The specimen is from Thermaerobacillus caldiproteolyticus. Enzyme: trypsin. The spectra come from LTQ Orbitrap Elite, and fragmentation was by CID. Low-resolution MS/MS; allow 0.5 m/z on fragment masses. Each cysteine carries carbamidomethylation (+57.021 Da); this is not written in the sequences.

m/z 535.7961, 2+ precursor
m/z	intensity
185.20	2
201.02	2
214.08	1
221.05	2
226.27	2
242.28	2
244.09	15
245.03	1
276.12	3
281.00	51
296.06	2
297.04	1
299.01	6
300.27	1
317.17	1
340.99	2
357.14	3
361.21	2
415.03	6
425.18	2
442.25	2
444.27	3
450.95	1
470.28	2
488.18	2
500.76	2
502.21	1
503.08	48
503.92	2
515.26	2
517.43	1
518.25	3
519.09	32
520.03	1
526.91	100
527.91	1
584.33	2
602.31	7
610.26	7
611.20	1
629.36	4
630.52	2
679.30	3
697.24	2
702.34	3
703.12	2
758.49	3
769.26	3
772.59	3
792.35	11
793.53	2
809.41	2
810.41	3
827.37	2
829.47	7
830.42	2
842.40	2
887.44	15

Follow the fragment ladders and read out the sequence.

The precursor is at m/z 535.7961, its charge is 2+, and its neutral mass is 1069.578 Da.

y series read C-terminus first; origin at water plus a proton (19.018):
y2 244.09: +225.07 = perhaps K/Q + P (order unknown)
y3 357.14: +113.05 = L/I
y4 444.27: +87.13 = S
y5 515.26: +70.99 = A
y6 629.36: +114.10 = N
y7 758.49: +129.13 = E
y8 829.47: +70.98 = A
Beyond the last y ion, up to the whole peptide (MH+): 241.11 = perhaps K/Q + L/I (order unknown)

From these steps alone: [241.11]AENASL[225.07]. L = Leu or Ile.

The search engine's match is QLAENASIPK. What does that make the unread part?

QL accounts for the 241.11 gap (calc. 241.143).
PK accounts for the 225.07 gap (calc. 225.148).
The whole peptide comes to 1069.577 Da, against 1069.578 measured.

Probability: 99%
Ions assigned:
ion	m/z
y2	244.09
y3	357.14
y4	444.27
y5	515.26
y6	629.36
y7	758.49
y8	829.47
b6-NH3	610.26
b7-NH3	697.24
b8-NH3	810.41
prec-H2O²⁺	526.91
b6-NH3 iso1	611.20
y6 iso1	630.52
y8 iso1	830.42